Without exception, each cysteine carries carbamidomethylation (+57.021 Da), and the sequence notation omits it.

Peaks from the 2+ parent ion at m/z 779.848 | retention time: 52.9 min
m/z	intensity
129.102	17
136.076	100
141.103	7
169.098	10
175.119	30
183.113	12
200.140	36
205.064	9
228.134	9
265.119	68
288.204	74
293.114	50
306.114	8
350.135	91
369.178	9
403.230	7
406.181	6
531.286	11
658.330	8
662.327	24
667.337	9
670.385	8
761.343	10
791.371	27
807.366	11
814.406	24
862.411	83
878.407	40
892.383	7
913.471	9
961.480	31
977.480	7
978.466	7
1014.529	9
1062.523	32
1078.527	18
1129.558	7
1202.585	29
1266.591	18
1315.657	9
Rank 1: YEGM(ox)TVAEMQDLR (99%)
Mods: oxidation on M4 | Formula: C64H103N17O24S2 | Intensity explained: 71% | Precursor neutral mass: 1557.681 Da | Residues whose order the peaks leave open: Y1-E2
Peak identities:
136.076 Imm-Y
175.119 y1
205.064 internal GM(ox)
265.119 a2
288.204 y2
293.114 b2
306.114 internal GM(ox)T
350.135 b3
403.230 y3
531.286 y4
662.327 y5
791.371 y6
862.411 y7
961.480 y8
1062.523 y9
1202.585 y11-CH4SO
1266.591 y11

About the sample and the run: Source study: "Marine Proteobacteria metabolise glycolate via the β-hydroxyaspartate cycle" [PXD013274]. This one is from Paracoccus denitrificans PD1222. Recorded for this sample: strain: PD1222; material: cells; time: mid-exponential phase; extract: SDS lysate, tryptic peptides (SP3). The enzyme used for digestion was trypsin. Instrument of acquisition: Q Exactive.